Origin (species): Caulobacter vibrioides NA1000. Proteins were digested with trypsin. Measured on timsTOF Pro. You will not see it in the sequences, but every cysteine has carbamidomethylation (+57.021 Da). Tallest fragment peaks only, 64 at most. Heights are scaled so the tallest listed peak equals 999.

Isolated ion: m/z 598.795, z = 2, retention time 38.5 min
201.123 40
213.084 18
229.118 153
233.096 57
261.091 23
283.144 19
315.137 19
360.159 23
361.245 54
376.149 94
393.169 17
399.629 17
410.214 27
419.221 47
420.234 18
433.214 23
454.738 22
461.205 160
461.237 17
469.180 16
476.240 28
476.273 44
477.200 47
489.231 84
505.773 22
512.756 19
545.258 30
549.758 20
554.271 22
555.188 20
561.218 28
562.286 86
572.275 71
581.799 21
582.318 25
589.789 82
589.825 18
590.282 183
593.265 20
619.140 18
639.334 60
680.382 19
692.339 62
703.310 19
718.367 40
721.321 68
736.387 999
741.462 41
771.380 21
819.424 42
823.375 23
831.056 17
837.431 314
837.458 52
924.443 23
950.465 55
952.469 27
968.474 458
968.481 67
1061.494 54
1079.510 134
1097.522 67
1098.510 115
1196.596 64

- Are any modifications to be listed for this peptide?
  The answer is no.

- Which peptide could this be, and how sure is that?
  1. VEMTPYDLTK	0.99

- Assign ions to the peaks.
  201.123 (a2), 229.118 (b2), 233.096 (int. MT), 261.091 (int. EM), 360.159 (b3), 361.245 (y3), 376.149 (int. PYD), 410.214 (y7-18^2+), 419.221 (y7^2+), 433.214 (a4), 461.205 (b4), 476.273 (y4), 477.200 (int. TPYD), 489.231 (int. PYDL), 589.789 (precursor-18^2+), 590.282 (precursor-17^2+), 639.334 (y5), 703.310 (b6-18), 718.367 (y6-18), 721.321 (b6), 736.387 (y6), 819.424 (y7-18), 837.431 (y7), 950.465 (y8-18), 968.474 (y8), 1079.510 (y9-18), 1097.522 (y9)

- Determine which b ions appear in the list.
  b2, b3, b4 and b6.

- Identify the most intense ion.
  Ion y6 is the peak at m/z 736.387: the last 6 residues (PYDLTK), charge 1+.

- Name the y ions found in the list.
  y3, y4, y5, y6, y7, y8 and y9.